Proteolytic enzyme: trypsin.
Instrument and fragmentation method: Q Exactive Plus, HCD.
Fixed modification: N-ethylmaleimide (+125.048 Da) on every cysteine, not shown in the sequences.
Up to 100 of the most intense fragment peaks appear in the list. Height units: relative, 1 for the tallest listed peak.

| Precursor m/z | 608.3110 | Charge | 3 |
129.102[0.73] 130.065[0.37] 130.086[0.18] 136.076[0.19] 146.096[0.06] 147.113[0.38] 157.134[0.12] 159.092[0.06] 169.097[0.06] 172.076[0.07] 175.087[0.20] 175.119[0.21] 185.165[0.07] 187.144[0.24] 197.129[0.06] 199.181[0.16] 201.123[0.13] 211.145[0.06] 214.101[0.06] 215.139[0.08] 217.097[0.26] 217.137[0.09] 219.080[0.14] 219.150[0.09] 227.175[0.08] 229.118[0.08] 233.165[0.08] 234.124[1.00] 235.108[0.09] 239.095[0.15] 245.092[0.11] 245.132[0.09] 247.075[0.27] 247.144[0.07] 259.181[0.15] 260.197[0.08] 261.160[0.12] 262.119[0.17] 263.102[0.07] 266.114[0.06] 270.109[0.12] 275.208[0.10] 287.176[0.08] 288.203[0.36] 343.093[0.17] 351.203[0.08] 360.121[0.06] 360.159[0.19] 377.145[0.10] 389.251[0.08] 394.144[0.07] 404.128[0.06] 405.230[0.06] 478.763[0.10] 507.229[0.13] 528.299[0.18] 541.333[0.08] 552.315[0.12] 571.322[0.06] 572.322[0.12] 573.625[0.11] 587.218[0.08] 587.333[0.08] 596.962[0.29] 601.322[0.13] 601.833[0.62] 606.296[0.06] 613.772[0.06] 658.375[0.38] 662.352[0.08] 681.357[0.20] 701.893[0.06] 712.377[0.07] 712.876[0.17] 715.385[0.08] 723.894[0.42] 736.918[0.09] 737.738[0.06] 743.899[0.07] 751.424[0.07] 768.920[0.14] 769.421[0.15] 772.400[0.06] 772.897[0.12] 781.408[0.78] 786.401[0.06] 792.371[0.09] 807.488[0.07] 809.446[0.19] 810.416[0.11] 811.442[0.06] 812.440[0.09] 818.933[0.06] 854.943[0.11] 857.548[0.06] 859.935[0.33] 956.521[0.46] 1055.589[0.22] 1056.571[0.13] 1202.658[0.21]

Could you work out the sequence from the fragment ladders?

Precursor m/z 608.3110, charge 3+, neutral mass 1821.911 Da.

y ions read from the C-terminal end; the starting point is water plus a proton (19.018):
y1 147.113: +128.095 = K
y2 275.208: +128.095 = K
y3 389.251: +114.043 = N
y4 552.315: +163.064 = Y
y5 681.357: +129.042 = E
y6 809.446: +128.089 = K
y7 956.521: +147.075 = F
y8 1055.589: +99.068 = V
y9 1202.658: +147.069 = F
Between the last y ion and the whole peptide (MH+): 620.26 = an unresolved gap

The b ladder begins at 1.007 (a proton) and is read from the N-terminus:
b2 262.119: +261.112 = perhaps F + N (order unknown)
b3 377.145: +115.026 = D

The complement of y 1202.658 lies 244.12 from b 377.145: perhaps F + P, or L/I + M (order unknown)

What the steps support is [261.112 Da]D[244.12 Da]FVFKEYNKK; they leave the rest open.

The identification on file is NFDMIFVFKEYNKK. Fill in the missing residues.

The gap of 261.112 is NF, calculated 261.111.
The gap of 244.12 is MI, calculated 244.125.
The whole peptide comes to 1821.912 Da, against 1821.911 measured.

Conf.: 99%
Explained peaks:
ion	m/z
y1-H2O	129.102
y1-NH3	130.086
Y immonium	136.076
y1	147.113
internal MI-CO	217.137
internal DM-CO	219.080
internal FV-CO	219.150
internal IF-CO	233.165
a2	234.124
internal FD-CO	235.108
b2-NH3	245.092
internal MI	245.132
internal DM	247.075
internal FV	247.144
internal IF	261.160
b2	262.119
internal FD	263.102
y2	275.208
b3-NH3	360.121
internal DMI	360.159
b3	377.145
y3	389.251
internal FDM	394.144
y6^2	405.230
y7^2	478.763
internal FDMI	507.229
y8^2	528.299
y4	552.315
y9^2	601.833
y10^2	658.375
y5	681.357
y11-NH3^2	715.385
y11^2	723.894
y12-H2O^2	772.400
y12-NH3^2	772.897
y12^2	781.408
y6	809.446
y13^2	854.943
y7	956.521
y8	1055.589
y9	1202.658